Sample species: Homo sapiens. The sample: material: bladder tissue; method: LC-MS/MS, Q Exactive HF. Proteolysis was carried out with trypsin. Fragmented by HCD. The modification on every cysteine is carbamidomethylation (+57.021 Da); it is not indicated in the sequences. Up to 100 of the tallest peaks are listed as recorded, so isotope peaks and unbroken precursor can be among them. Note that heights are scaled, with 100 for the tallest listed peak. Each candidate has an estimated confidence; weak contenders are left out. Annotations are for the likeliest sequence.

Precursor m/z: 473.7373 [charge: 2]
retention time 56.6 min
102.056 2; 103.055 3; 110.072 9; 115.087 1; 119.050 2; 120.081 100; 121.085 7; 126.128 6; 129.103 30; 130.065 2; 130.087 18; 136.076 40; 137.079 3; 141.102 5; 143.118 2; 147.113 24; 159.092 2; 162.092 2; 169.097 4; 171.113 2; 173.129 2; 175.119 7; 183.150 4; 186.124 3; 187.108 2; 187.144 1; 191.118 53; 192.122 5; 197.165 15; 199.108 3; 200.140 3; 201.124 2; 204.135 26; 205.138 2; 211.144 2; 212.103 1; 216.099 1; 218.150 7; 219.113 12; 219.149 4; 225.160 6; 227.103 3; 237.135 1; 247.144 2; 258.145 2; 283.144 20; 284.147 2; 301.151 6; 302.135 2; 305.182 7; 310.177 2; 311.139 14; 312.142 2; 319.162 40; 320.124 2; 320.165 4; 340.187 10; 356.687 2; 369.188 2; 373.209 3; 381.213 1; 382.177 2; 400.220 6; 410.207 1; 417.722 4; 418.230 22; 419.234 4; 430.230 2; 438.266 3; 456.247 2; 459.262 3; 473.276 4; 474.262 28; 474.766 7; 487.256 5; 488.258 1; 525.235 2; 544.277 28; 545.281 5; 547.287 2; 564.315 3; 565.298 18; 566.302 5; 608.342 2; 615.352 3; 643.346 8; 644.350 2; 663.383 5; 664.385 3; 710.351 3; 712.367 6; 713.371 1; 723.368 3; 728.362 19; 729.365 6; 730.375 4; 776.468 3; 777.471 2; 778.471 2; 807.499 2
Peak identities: 120.081 [imm F], 191.118 [a2], 136.076 [imm Y], 319.162 [y3], 129.103 [y1-18], 204.135 [y2], 147.113 [y1], 418.230 [y4], 283.144 [int FY-28], 728.362 [y6], 565.298 [y5], 130.087 [y1-17], 311.139 [int FY], 219.113 [b2], 121.085 [imm F+i], 729.365 [y6+i], 301.151 [y3-18], 400.220 [y4-18], 566.302 [y5+i], 192.122 [a2+i], 320.165 [y3+i], 419.234 [y4+i], 730.375 [y6+2i], 219.149 [int FV-28], 137.079 [imm Y+i], 186.124 [y2-18], 525.235 [int YFVN[+0.9840]], 284.147 [int FY-28+i], 312.142 [int FY+i], 247.144 [int FV], 302.135 [y3-17], 205.138 [y2+i], 187.108 [y2-17], 382.177 [b3], 410.207 [int YFV]
Likeliest peptide: AFYFVN[+0.9840]GK - 99%
Monoisotopic mass: 945.4596 Da | Matched intensity: 65% | Backbone bonds with an ion: 6 of 7 | Source protein: LIM domain-containing protein 1 (LIMD1, Q9UGP4) | Location: 511-518 | Protein's organism: Homo sapiens | Residues the ladder does not order: A1-F2